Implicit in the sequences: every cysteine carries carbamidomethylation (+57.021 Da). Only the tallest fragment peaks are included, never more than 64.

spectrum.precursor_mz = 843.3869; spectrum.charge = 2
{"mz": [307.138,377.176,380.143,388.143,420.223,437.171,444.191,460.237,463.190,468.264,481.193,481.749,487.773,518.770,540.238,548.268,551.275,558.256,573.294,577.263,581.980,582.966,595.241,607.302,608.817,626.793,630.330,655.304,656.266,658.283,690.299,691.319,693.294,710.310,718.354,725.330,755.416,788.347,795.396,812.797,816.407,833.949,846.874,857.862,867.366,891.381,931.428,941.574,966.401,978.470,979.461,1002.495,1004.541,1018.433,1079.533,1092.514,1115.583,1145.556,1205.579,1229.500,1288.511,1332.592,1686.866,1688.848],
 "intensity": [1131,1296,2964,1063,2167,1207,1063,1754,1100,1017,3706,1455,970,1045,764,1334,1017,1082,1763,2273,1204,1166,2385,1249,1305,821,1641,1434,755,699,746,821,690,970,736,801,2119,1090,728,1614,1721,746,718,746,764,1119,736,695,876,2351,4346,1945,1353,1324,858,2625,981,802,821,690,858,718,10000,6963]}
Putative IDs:
1. TYDTINPTDGSTICK - 0.90
Precursor mass error: -1.3 ppm; Matched intensity: 19%; Cleavages seen: 6 of 14; Source protein: Mitochondrial 10-formyltetrahydrofolate dehydrogenase (ALDH1L2, Q3SY69); Position in protein: 459-473; Observed mass: 1684.759 Da; Stretches of unproven order: T1-D3, P7-T12, C14-K15
Interpreted peaks: [(307.138, "y2"), (420.223, "y3"), (978.470, "y9"), (1092.514, "y10"), (1205.579, "y11"), (380.143, "b3"), (481.193, "b4"), (463.190, "b4-H2O"), (690.299, "b6-H2O"), (788.347, "b7-NH3")]

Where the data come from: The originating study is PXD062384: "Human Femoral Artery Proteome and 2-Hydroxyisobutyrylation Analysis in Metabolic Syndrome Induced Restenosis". The sample derives from Homo sapiens. Protein cleavage by trypsin. The mass spectrometer was timsTOF Pro. Fragment peaks have been charge-reduced to 1+ wherever their charge could be determined.